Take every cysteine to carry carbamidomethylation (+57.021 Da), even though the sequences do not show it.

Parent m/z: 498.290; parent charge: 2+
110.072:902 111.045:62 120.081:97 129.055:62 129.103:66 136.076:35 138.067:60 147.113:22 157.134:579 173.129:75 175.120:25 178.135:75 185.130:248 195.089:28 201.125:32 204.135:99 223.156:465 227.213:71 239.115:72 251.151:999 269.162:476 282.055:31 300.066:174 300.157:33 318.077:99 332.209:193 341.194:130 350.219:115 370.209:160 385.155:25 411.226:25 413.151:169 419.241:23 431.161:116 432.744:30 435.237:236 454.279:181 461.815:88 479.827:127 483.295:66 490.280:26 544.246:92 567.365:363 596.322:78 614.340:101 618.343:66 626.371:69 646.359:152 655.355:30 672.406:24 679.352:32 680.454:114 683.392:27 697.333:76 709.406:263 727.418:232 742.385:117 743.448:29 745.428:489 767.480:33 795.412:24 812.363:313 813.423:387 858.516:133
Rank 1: HLVYLTHL
Match probability: 0.99
Modifications: none
Chemical formula: C48H74N12O11
Theoretical neutral mass: 994.5600 Da
Intensity explained: 49%
Organism: Homo sapiens
Measured neutral mass: 994.565 Da
Stretches of unproven order: none
Fragment annotation: imm H at 110.072, imm Y at 136.076, a2+ at 223.156, int. TH at 239.115, b2+ at 251.151, y2+ at 269.162, b3-H2O+ at 332.209, b3+ at 350.219, y3+ at 370.209, b7++ at 432.744, y4+ at 483.295, b5+ at 626.371, y5+ at 646.359, b6-H2O+ at 709.406, b6+ at 727.418, y6+ at 745.428, y7+ at 858.516

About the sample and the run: The sample was prepared from Homo sapiens. Which fragmentation method? HCD.